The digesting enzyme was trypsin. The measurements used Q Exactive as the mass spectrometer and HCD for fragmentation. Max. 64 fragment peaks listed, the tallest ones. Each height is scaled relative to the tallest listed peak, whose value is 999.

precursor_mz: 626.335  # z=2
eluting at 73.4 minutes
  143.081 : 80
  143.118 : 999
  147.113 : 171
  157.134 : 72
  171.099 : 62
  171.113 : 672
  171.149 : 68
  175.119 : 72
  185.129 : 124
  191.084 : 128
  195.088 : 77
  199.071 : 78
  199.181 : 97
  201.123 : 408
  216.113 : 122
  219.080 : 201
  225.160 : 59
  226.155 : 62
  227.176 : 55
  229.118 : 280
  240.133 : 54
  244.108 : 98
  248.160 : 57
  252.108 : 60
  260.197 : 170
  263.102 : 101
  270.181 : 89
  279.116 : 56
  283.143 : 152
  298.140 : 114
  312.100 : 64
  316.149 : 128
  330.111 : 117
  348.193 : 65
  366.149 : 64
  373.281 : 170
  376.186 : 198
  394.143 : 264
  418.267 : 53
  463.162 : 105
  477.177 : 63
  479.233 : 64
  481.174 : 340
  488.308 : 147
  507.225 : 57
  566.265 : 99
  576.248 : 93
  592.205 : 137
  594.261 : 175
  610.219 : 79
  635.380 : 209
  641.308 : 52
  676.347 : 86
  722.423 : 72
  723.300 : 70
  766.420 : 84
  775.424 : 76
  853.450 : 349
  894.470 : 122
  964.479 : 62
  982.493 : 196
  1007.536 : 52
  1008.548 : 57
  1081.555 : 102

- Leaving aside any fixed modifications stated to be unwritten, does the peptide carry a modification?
  No modifications to list.

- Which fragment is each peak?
  143.118 a2 | 171.113 b2 | 853.450 y7 | 481.174 int SMFD | 394.143 int MFD | 635.380 y5 | 376.186 int FDL | 982.493 y8 | 147.113 y1 | 260.197 y2 | 373.281 y3 | 488.308 y4 | 316.149 int VES | 298.140 int VES-H2O | 1081.555 y9 | 270.181 b3 | 766.420 y6 | 366.149 int SMF | 964.479 y8-H2O | 507.225 int MFDL

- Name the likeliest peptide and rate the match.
  AVVESMFDLIK (confidence 0.99)

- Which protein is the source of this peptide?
  Coatomer subunit gamma (MMYC01_200801, A0A175WG01), residues 433 to 443.

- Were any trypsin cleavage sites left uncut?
  The peptide contains none.